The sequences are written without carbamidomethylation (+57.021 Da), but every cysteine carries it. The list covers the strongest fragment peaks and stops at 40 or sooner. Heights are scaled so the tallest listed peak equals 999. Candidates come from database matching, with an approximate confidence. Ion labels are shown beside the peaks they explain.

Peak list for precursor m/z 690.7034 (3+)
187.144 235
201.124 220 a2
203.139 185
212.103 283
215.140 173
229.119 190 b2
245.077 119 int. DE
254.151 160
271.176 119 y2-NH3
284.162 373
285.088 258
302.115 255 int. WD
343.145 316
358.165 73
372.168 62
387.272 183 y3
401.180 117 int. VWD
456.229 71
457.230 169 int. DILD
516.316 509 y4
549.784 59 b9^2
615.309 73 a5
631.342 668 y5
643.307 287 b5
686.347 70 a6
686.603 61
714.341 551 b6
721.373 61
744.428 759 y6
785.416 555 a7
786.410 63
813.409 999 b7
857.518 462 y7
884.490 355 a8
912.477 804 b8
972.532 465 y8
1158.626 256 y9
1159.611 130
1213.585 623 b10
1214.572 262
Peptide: VEREEAVVWDILDEVIR
Posterior probability: 0.99
Formula: C92H148N24O30
Calculated mass: 2069.0793 Da
Mass error: +4.4 ppm
Explained intensity: 76%
Bonds covered: 11 of 16
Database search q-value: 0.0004
Measured neutral mass: 2069.088 Da
Residues whose order the peaks leave open: V1-E2, R3-E5, V15-R17

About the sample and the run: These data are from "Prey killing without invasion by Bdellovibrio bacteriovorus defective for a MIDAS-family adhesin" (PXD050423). Conditions of this sample: organism: Escherichia coli prey with Bdellovibrio bacteriovorus predator; strain: B. bacteriovorus HD100 Δbd0875 on E. coli S17-1; material: empty bdelloplasts enriched by Percoll gradient; genotype: predator deletion of bd0875 (MIDAS adhesin). Protease for the digest: trypsin. Note that the data were acquired on Q Exactive with HCD fragmentation.